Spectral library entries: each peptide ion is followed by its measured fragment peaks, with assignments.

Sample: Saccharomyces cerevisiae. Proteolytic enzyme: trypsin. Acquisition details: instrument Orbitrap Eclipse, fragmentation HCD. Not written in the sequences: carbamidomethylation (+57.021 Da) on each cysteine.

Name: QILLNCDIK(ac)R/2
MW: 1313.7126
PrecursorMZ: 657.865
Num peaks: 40
120.081 15
126.091 96 immonium K(ac)-NH3
129.102 17
136.076 32
169.134 10
174.160 10
175.119 40 y1+
181.566 47
196.145 17
197.129 27
199.181 11
214.156 57 a2+
224.140 17 b2-H2O+
242.151 28 b2+
245.077 10
337.224 17 b3-H2O+
338.208 15 b3-NH3+
341.219 14 internal LLN
355.235 19 b3+
405.213 9
444.229 16
458.310 18 y3+
500.748 20
559.177 21
560.295 19
573.336 17 y4+
577.187 42
648.860 55 parent-H2O++
675.323 20
733.368 29 y5+
753.394 11
779.414 10
788.403 17
830.383 12 y6-NH3+
847.409 100 y6+
903.435 16
960.494 66 y7+
996.518 10
1000.485 35
1073.579 97 y8+
Confidence: 0.99